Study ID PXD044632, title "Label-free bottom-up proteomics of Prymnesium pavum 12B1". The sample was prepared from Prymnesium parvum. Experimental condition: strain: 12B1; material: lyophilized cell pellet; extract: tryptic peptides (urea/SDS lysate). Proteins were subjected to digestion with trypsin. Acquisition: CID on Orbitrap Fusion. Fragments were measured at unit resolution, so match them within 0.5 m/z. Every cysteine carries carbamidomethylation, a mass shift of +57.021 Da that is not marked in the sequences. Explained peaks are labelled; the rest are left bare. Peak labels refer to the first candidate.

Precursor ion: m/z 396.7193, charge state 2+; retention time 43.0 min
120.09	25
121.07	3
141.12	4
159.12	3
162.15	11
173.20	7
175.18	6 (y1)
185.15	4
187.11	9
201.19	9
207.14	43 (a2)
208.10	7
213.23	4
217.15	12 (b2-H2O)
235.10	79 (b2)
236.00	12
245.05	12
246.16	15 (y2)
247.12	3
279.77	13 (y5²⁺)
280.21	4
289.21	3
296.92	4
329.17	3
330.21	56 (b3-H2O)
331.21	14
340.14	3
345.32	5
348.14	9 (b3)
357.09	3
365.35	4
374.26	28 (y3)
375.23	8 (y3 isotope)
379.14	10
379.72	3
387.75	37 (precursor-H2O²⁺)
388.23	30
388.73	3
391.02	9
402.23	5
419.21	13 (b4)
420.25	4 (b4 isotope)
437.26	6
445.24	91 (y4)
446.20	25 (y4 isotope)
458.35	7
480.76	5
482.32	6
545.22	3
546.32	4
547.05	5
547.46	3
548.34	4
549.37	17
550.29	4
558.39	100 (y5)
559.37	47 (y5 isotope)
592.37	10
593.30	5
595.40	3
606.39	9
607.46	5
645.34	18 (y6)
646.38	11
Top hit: FSIAQAR, 99%
Matched intensity: 65%
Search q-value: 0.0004
Taxon: Prymnesium parvum
Residues whose order the peaks leave open: none